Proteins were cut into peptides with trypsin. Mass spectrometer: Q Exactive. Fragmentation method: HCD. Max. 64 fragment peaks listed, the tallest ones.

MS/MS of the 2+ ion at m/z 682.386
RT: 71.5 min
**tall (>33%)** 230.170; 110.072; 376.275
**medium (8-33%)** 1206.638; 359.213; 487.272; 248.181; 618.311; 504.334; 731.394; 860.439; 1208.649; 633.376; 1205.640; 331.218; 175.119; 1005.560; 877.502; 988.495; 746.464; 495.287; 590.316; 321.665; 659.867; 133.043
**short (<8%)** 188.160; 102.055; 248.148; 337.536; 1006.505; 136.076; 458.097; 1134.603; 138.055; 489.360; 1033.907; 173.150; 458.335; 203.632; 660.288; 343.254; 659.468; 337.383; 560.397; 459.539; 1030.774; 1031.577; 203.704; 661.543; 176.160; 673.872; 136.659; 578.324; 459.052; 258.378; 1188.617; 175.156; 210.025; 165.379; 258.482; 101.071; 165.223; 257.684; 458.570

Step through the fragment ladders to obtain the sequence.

Charge 2+ and m/z 682.386 put the neutral mass of the precursor at 1362.757 Da.

For the y series, read from the C-terminus and start from water plus a proton (19.018):
y1 376.275: +357.257 = K(+229.16)
y2 504.334: +128.059 = Q
y3 633.376: +129.042 = E
y4 746.464: +113.088 = L/I
y5 877.502: +131.038 = M
y6 1005.560: +128.058 = Q
The whole peptide (MH+) lies 358.20 above the last y ion, matching E with the terminal +229.16

b ladder, read from the N-terminal end, beginning with a proton (1.007):
b1 359.213: +358.206 = E with the terminal +229.16
b2 487.272: +128.059 = Q
b3 618.311: +131.039 = M
b4 731.394: +113.083 = L/I
b5 860.439: +129.045 = E
b6 988.495: +128.056 = Q
Subtract the last b ion from the whole peptide (MH+, less water): 357.26 = K(+229.16)

The matching sequence is [TMT6plex]-EQMLEQK[TMT6plex], which has a calculated mass of 1362.758 Da. These steps cannot tell L from I.

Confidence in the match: confident, 99%
Interpreted peaks:
230.170,tag ion
376.275,y1
359.213,b1
487.272,b2
618.311,b3
504.334,y2
731.394,b4
860.439,b5
633.376,y3
331.218,a1
1005.560,y6
877.502,y5
988.495,b6
746.464,y4
590.316,a3
102.055,imm(E)
673.872,p-NH3^2
101.071,imm(Q)